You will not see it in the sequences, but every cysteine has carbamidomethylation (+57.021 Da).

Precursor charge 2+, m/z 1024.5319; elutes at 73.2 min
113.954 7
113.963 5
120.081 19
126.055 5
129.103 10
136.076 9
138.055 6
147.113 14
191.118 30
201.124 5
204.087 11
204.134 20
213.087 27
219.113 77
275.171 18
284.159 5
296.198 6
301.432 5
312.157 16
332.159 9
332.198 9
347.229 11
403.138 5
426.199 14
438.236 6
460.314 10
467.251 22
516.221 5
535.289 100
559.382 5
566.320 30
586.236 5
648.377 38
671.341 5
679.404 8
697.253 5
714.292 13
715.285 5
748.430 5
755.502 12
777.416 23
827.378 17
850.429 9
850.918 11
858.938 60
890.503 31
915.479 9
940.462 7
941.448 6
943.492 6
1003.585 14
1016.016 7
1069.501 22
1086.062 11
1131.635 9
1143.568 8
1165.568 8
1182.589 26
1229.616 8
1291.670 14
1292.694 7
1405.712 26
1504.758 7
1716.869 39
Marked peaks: y1 = 147.113; y2 = 204.134; y3 = 275.171; y4 = 438.236; y5 = 535.289; y6 = 648.377; y7 = 777.416; y8 = 890.503; y9 = 1003.585; y10 = 1131.635; y10²⁺ = 566.320; y11 = 1291.670; y12 = 1405.712; y15 = 1716.869; y15²⁺ = 858.938; y16²⁺ = 915.479; b2 = 219.113; b3 = 332.198; y1-H2O = 129.103; y15-NH3²⁺ = 850.429; a2 = 191.118; precursor-NH3²⁺ = 1016.016; internal PD = 213.087; internal PDV = 312.157; internal PYA = 332.159; internal NCQ = 403.138; internal PDVN = 426.199; internal PDVNCQ = 714.292; imm F = 120.081; imm Y = 136.076
Match: AFIPDVNCQILELPYAGK
Chance of being right: 0.99
Mods: only the fixed ones | Molecular formula: C94H146N22O27S | Calculated monoisotopic mass: 2047.0448 Da | Bond coverage: 14 of 17 | Source protein: Serpin B6 (serpinb1l3, Q7T309) | Location: 208-225 | Observed mass: 2047.049 Da | Order taken from the database: A1-F2, P4-V6

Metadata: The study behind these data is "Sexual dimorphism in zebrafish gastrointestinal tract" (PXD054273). Derived from Danio rerio. Conditions of this sample: material: gastrointestinal tract. Digestion was done with trypsin. Spectra were acquired by HCD fragmentation; the instrument was Q Exactive HF.